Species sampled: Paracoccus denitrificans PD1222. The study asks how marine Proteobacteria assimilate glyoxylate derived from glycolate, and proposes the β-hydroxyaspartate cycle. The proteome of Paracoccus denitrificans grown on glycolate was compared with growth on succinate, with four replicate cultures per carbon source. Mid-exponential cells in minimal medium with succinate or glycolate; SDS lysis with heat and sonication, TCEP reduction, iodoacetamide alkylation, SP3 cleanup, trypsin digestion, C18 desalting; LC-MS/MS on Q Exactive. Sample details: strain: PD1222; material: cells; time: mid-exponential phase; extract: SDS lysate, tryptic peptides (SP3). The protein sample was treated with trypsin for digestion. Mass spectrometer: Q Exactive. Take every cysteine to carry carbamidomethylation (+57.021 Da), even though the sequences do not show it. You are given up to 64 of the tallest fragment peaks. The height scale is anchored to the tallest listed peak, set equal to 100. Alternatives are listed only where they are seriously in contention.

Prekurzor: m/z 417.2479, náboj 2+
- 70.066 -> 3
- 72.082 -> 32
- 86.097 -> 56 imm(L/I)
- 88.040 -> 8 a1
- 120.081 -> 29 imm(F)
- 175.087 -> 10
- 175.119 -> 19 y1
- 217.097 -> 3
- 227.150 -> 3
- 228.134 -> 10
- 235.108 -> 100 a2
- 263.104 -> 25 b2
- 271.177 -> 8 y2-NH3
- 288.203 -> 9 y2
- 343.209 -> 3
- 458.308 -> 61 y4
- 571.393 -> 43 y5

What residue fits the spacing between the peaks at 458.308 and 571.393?
A gap of 113.085 fits leucine or isoleucine (L/I), residue mass 113.084.

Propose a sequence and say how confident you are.
DFLGIIR (prob. 98%)

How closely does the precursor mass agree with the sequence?
By calculation the m/z is 417.2476, which means an error of +0.7 ppm.

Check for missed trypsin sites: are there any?
Count: 0.